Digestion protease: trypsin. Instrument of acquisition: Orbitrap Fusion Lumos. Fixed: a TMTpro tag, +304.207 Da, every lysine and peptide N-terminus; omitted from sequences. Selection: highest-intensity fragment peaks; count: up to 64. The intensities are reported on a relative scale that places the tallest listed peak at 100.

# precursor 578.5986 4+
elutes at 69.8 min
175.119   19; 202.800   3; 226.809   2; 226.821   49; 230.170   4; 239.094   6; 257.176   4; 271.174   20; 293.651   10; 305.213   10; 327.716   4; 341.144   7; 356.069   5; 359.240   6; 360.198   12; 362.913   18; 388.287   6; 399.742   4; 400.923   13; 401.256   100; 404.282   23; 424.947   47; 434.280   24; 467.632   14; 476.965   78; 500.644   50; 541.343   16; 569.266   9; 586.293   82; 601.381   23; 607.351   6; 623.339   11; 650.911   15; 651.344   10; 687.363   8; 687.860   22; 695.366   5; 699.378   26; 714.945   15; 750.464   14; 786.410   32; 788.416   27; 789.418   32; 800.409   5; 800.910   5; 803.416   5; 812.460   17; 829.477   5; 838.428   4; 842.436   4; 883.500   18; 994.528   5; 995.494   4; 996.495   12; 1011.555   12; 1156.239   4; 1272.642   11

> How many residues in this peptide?
The peptide has 15 residues.

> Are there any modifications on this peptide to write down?
Nope.

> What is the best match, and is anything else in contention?
VHLKDVQALLPENAR (high, 99%)

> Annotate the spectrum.
175.12,y1
360.20,y3
586.29,y5
293.65,y5^2
699.38,y6
812.46,y7
883.50,y8
1011.56,y9
829.48,y12^2
404.28,b1
541.34,b2
271.17,b2^2
327.72,b3^2
362.91,b4^3
601.38,b5^2
401.26,b5^3
650.91,b6^2
434.28,b6^3
714.95,b7^2
476.97,b7^3
750.46,b8^2
500.64,b8^3
569.27,y5-17
994.53,y9-17
341.14,internal-PEN
305.21,intact tag

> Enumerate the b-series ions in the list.
b1, b2, b3, b4, b5, b6, b7 and b8.